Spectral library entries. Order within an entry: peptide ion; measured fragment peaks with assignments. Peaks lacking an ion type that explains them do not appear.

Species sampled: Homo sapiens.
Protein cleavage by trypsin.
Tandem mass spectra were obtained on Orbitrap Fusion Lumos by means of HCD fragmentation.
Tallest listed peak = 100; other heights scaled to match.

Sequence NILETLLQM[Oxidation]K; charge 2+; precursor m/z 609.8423
• 129.1021; 17% [y1-H2O]
• 130.0861; 4% [y1-NH3]
• 147.1126; 7% [y1]
• 200.1390; 100% [a2]
• 211.1075; 3% [b2-NH3]
• 228.1339; 32% [b2]
• 294.1477; 9% [y2]
• 341.2179; 14% [b3]
• 344.1813; 3% [int. LET]
• 404.1955; 6% [y3-H2O]
• 405.1793; 7% [y3-NH3]
• 422.2062; 7% [y3]
• 471.2918; 3% [y4-CH4SO]
• 535.2899; 14% [y4]
• 571.3080; 3% [b5]
• 584.3759; 4% [y5-CH4SO]
• 648.3739; 8% [y5]
• 685.4231; 9% [y6-CH4SO]
• 749.4211; 23% [y6]
• 814.4648; 13% [y7-CH4SO]
• 860.4528; 7% [y7-H2O]
• 878.4633; 30% [y7]
• 927.5489; 33% [y8-CH4SO]
• 973.5362; 5% [y8-H2O]
• 991.5468; 69% [y8]
Confidence: 99%

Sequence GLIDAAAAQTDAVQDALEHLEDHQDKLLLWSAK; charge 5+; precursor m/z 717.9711
• 171.1125; 37% [b2]
• 201.1229; 25% [y2-NH3]
• 258.1080; 63% [int. DAA]
• 284.1964; 20% [b3]
• 288.1185; 37% [int. TDA]
• 300.1548; 26% [int. IDA]
• 329.1451; 55% [int. DAAA]
• 541.2972; 22% [b6]
• 612.3344; 45% [b7]
• 669.8792; 66% [y11++]
• 754.3888; 45% [y19+++]
• 797.0753; 87% [y20+++]
• 830.0983; 76% [y21+++]
• 853.7770; 68% [y22+++]
• 892.1194; 77% [y23+++]
• 916.9847; 35% [y15++]
• 925.8013; 100% [y24+++]
• 968.4888; 21% [y25+++]
• 981.5039; 38% [y16++]
• 992.1666; 31% [y26+++]
• 1038.0488; 35% [y17++]
• 1073.5662; 31% [y18++]
• 1131.0798; 74% [y19++]
• 1186.5977; 53% [y20-NH3++]
• 1195.1088; 71% [y20++]
• 1244.6426; 23% [y21++]
• 1337.6755; 26% [y23++]
• 1388.1989; 22% [y24++]
Confidence: 99%

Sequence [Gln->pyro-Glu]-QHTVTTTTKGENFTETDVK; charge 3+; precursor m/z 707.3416
• 221.1029; 22% [a2]
• 230.1496; 7% [int. TK]
• 246.1809; 46% [y2]
• 249.0978; 58% [b2]
• 332.1349; 24% [b3-H2O]
• 350.1456; 60% [b3]
• 421.2193; 19% [a4]
• 431.2033; 26% [b4-H2O]
• 447.1723; 7% [int. TETD]
• 449.2139; 18% [b4]
• 462.2554; 9% [y4]
• 532.2508; 14% [b5-H2O]
• 550.2617; 11% [b5]
• 591.2972; 6% [y5]
• 634.3113; 11% [y11++]
• 641.3068; 8% [b12++]
• 651.3080; 7% [b6]
• 684.8355; 8% [y12++]
• 692.3444; 17% [y6]
• 701.3386; 70% [p-H2O+++]
• 735.3586; 20% [y13++]
• 785.8824; 35% [y14++]
• 827.4008; 12% [y15-H2O++]
• 836.4061; 100% [y15++]
• 839.4146; 14% [y7]
• 885.9400; 27% [y16++]
• 927.4625; 6% [y17-H2O++]
• 928.9156; 16% [b17-H2O++]
• 936.4643; 45% [y17++]
• 937.9216; 12% [b17++]
• 953.4571; 16% [y8]
• 1082.4976; 8% [y9]
• 1139.5193; 54% [y10]
• 1267.6144; 11% [y11]
• 1368.6628; 7% [y12]
Confidence: 99%